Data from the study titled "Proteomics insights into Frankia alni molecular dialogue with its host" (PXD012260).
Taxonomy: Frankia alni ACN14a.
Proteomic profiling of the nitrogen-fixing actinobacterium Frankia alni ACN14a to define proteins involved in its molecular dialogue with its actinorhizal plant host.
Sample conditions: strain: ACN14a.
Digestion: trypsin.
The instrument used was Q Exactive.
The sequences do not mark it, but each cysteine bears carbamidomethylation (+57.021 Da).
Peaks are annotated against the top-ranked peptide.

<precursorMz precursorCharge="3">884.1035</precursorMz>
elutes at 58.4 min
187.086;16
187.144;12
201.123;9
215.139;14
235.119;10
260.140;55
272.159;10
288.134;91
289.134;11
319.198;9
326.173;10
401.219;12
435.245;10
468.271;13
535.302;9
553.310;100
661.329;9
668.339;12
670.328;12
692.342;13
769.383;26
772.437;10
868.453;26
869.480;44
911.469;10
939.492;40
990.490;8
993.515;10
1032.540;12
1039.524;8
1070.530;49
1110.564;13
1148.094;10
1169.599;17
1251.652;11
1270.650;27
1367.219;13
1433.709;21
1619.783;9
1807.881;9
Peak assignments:
int IT-CO 187.144
int TV 201.123
int IT 215.139
int PH 235.119
a2+ 260.140
int AVT 272.159
b2+ 288.134
y3+ 319.198
b3+ 401.219
y5-H2O+ 535.302
y5+ 553.310
y6+ 668.339
y7+ 769.383
y8+ 868.453
y9+ 939.492
y10+ 1070.530
y11+ 1169.599
y12+ 1270.650
y13+ 1433.709
y14+ 1619.783
y16+ 1807.881
Potential peptides:
* TWITNAGVSTWYTVMAVTDPHATK (very strong)
Mods: none | Theoretical neutral mass: 2649.2897 Da | Error: -0.4 ppm | Share of listed intensity explained: 70% | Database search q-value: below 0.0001 | Protein match: Probable acyl-CoA dehydrogenase fadE25 (FRAAL1982, Q0RPA1) | Protein positions: 159-182 | Organism: Frankia alni | Precursor neutral mass: 2649.289 Da